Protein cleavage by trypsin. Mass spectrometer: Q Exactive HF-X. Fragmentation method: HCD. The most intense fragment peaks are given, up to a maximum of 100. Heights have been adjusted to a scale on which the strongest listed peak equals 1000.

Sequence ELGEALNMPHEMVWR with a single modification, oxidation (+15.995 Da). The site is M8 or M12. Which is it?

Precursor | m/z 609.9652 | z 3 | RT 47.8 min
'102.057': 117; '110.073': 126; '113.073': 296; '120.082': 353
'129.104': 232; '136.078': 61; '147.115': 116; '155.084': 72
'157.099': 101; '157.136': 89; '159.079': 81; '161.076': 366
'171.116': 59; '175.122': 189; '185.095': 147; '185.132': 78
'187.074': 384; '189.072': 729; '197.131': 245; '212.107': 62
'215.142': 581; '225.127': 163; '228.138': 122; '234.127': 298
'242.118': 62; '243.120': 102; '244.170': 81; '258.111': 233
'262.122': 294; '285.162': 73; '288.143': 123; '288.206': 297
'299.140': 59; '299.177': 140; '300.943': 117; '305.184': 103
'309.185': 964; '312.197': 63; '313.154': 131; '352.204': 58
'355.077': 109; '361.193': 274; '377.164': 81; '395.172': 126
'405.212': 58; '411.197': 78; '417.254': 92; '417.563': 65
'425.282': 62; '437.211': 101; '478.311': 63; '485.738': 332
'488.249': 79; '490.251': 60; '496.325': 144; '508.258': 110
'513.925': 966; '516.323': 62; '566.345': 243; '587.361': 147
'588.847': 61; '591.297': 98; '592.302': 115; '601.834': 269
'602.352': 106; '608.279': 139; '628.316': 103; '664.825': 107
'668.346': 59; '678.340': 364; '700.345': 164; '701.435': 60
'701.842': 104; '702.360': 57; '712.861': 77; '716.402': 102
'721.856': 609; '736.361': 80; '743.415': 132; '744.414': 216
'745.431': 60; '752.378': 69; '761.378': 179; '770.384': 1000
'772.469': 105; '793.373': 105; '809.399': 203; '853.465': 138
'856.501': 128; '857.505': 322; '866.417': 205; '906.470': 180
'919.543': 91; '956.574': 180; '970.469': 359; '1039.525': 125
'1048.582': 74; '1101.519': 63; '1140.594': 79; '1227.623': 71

y(6)++ at 437.211, y(7)++ at 485.738 and y(7) at 970.469 will fit M12 but will not fit M8. The modification is placed on M12, which gives ELGEALNMPHEM[Oxidation]VWR.

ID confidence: 98%
Peak annotations: y(1) +R (175.12); y(5) (736.36); y(6)++ +H (437.21); y(7) +P (970.47); y(7)++ (485.74); y(8) +M (1101.52); y(9)++ +N (608.28); y(10)++ +L (664.83); y(11)++ +A (700.35); y(13)++ +GE (793.37); y(6)-CH4SO++ (405.21); y(7)-CH4SO (906.47); y(11)-CH4SO++ (668.35); y(13)-CH4SO++ (761.38); b(2)-H2O (225.13); b(4)-H2O (411.20); a(1) (102.06); a(2) (215.14); Imm-H (110.07)
Another precursor seems to contribute: GMVPSGASTGEHEAVELR, charge 3, m/z 609.63; its peaks: b(2) (189.07); b(3) (288.14); y(2) (288.21); y(3) (417.25); y(4) (516.32); y(5) (587.36); y(6) (716.40); y(7) (853.47); y(9) (1039.53)